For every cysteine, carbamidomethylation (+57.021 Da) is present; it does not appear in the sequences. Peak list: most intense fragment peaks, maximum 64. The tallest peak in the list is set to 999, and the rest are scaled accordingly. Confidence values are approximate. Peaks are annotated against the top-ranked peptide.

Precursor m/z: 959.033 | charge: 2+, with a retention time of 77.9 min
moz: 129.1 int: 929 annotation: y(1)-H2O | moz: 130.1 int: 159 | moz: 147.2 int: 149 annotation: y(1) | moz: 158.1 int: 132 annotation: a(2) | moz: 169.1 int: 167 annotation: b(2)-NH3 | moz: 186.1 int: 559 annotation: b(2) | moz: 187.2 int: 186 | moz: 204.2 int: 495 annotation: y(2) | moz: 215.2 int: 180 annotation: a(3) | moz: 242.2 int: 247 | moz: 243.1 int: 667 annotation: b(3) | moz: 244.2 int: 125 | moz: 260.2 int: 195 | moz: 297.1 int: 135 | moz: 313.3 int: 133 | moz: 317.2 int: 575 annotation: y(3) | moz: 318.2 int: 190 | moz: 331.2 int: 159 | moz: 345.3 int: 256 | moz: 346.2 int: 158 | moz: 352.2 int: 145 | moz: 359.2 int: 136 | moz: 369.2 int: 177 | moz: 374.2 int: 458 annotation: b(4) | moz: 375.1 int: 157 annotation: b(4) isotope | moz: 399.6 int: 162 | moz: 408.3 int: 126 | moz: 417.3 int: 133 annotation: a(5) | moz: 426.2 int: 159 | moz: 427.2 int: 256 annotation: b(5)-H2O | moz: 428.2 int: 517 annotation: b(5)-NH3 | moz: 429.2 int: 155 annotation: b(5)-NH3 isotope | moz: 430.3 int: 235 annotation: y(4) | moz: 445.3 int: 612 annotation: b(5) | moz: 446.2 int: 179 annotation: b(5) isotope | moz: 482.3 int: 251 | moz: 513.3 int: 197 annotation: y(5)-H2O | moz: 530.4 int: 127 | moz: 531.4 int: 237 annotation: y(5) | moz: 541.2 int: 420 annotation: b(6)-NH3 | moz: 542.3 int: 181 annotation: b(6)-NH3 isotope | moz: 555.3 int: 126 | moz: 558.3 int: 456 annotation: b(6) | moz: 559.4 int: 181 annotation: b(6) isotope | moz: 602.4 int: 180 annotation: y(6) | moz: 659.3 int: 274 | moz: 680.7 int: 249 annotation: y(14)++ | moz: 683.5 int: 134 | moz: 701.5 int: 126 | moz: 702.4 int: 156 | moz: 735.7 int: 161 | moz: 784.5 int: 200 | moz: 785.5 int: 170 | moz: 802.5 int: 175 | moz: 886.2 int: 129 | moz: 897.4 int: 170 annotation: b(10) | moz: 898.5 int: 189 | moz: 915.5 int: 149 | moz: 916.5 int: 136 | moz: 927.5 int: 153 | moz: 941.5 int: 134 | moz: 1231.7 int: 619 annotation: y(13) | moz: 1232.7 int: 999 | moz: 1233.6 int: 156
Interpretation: NAGMALKPGGTLFGATILGK
Match probability: 99%
Molecular formula: C86H145N23O24S
Measured neutral mass: 1916.051 Da
Order not fixed by the main ion series: N1-A2, P8-G10, T11-G14

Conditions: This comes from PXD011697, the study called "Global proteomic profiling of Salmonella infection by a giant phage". Experimental condition: organism: Salmonella enterica serovar Typhimurium; material: cells; medium: M9CA medium with glucose. Proteins were cut into peptides with trypsin. The spectra were recorded on Orbitrap Fusion Lumos. Fragment m/z values are accurate only to about 0.5.